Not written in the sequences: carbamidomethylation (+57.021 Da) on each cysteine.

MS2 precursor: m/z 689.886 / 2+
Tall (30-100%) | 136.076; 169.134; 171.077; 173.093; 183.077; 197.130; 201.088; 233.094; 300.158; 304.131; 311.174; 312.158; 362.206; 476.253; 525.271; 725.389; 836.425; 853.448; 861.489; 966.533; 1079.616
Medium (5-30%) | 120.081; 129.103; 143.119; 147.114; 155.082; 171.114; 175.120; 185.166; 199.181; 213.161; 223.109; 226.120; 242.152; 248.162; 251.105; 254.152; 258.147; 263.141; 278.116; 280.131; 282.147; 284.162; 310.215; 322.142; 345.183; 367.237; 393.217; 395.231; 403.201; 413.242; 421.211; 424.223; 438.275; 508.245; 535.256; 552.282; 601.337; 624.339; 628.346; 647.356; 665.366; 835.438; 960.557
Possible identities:
- EAVLIQTVYNTK | almost certain, 99%
Formula: C62H103N15O20
Monoisotopic mass: 1377.7504 Da
Observed mass: 1377.757 Da
Termini: one end was not made by the enzyme
Fragment annotation: 129.103 y1-H2O | 136.076 immonium Y | 143.119 int. AV-CO | 147.114 y1 | 171.114 int. AV | 173.093 a2 | 183.077 b2-H2O | 185.166 int. VL-CO | 201.088 b2 | 213.161 int. VL | 242.152 int. IQ | 248.162 y2 | 263.141 int. VY | 278.116 int. YN | 282.147 b3-H2O | 300.158 b3 | 345.183 y3-NH3 | 362.206 y3 | 395.231 b4-H2O | 413.242 b4 | 508.245 y4-NH3 | 525.271 y4 | 624.339 y5 | 725.389 y6 | 835.438 y7-H2O | 836.425 y7-NH3 | 853.448 y7 | 966.533 y8 | 1079.616 y9

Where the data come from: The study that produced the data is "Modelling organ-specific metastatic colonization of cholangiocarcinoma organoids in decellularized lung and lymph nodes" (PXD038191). Species: Homo sapiens. The sample: material: decellularized lung tissue. The protease here was trypsin. The peptide ions were fragmented by HCD; the mass spectrometer was Orbitrap Fusion Lumos.